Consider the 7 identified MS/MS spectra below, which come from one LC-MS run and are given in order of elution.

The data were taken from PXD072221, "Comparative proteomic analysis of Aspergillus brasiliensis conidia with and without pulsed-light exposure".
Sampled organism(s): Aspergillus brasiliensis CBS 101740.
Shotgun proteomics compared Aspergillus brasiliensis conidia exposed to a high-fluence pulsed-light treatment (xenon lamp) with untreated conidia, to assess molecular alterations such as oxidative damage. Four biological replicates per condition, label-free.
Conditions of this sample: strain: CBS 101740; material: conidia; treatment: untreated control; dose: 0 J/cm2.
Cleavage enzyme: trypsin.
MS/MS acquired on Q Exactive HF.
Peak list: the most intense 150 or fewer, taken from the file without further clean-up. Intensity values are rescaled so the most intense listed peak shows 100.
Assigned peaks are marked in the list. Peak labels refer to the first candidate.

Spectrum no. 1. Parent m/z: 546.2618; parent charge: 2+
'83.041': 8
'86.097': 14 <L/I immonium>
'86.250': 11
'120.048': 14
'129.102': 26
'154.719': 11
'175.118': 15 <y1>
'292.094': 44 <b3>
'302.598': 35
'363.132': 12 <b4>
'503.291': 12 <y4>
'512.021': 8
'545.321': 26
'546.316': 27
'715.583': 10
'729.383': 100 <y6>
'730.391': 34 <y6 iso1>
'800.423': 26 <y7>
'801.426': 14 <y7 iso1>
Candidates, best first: {"SGM(ox)APETINR": "strong"}

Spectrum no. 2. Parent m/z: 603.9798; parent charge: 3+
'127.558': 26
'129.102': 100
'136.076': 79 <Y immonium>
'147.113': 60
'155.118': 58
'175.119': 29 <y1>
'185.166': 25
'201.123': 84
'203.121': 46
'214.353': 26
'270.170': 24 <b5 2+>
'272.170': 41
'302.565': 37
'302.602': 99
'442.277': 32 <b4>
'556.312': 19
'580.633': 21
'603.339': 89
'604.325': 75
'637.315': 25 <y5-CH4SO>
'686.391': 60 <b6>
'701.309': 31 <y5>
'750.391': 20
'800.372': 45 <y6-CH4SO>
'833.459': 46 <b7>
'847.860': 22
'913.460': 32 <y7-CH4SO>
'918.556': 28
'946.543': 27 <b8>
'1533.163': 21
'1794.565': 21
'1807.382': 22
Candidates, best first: {"RALTPFFLYM(ox)QHNR": "very strong"}

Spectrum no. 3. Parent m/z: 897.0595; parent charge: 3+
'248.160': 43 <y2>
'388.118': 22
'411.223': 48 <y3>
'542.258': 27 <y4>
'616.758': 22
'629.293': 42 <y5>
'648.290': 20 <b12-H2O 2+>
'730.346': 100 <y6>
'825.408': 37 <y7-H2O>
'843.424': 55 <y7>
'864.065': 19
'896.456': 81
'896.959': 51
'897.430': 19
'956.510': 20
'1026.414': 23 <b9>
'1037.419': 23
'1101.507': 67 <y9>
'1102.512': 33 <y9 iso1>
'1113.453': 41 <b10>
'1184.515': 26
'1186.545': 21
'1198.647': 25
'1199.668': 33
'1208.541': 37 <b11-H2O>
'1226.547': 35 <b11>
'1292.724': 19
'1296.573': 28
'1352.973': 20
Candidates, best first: {"STQGWAHEESLSQM(ox)EEITSMYTK": "strong"}

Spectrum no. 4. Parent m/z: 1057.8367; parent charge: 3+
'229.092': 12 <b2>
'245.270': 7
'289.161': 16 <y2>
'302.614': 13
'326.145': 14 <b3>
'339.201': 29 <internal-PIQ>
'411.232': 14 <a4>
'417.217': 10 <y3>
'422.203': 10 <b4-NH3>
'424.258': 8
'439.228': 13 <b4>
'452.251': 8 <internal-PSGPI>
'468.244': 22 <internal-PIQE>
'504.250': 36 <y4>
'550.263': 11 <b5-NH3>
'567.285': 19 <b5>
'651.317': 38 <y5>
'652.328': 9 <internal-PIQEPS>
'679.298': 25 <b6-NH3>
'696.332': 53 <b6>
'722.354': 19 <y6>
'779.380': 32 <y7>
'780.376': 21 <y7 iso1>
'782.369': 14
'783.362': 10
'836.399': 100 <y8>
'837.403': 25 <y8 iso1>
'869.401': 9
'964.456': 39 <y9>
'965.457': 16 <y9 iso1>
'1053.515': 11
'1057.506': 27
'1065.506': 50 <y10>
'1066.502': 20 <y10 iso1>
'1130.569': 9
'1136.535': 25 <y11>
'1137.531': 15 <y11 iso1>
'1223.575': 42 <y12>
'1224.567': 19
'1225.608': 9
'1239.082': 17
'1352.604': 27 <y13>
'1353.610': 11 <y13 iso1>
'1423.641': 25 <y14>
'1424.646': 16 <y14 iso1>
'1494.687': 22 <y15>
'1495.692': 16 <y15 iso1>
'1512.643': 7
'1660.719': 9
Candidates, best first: {"NNPIQEPSGPITNDSLAAESATQGGAFSQNR": "very strong"}

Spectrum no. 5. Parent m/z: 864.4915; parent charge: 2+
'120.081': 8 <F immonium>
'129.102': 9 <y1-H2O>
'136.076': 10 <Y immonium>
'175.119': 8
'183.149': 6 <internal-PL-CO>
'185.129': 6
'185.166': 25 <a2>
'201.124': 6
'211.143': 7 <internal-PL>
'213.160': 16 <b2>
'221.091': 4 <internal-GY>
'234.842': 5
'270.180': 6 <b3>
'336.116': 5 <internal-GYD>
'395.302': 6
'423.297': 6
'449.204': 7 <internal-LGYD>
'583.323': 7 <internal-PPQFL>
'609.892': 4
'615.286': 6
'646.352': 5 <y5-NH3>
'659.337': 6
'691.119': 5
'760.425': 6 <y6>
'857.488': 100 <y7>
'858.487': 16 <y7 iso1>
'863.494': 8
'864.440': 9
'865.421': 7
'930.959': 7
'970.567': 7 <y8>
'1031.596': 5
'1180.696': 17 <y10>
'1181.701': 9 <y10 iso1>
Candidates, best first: {"VLGYDPLLPPQFLQK": "strong"}

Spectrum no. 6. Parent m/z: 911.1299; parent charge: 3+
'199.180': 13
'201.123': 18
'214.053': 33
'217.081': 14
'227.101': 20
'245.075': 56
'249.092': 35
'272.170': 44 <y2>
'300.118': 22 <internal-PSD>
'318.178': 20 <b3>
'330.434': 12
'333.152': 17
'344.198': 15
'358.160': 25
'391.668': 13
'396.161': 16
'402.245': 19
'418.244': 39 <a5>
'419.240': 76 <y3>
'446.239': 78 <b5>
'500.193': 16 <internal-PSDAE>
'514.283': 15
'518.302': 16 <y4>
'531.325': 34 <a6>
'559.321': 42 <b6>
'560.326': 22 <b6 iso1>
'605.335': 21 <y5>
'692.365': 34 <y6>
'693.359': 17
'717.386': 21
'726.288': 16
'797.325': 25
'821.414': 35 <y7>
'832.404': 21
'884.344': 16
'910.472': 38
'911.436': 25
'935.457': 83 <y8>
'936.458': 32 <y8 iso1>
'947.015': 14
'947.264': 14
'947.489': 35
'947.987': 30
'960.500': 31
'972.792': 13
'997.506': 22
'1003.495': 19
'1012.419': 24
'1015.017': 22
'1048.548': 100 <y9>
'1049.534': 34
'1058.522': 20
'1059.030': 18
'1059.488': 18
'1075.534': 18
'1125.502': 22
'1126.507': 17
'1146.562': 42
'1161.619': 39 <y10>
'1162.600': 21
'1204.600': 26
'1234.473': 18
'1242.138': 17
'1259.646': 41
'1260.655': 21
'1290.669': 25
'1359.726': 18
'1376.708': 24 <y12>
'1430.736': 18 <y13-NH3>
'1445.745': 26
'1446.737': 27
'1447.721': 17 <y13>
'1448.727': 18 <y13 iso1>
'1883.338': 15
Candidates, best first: {"GFLGAIPEPSDAEASQILNESSVFPR": "strong"}
Another precursor seems to contribute: TM(ox)FNNLVTFSISVIADKDLSDQVR, 3+, precursor 910.47. Ions: y3 402.245, y6 717.386, y8 960.500, y9 1075.534, y10 1146.562, y11 1259.646, y13 1445.745

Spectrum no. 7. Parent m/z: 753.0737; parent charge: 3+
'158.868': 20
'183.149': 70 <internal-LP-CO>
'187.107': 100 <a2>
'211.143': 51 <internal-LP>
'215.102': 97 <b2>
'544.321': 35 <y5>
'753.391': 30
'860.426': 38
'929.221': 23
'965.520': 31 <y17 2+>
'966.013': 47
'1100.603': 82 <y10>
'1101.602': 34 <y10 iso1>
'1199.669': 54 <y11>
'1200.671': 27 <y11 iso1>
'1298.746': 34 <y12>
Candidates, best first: {"DVLPLYEEVVAEVEKLNAAR": "strong"}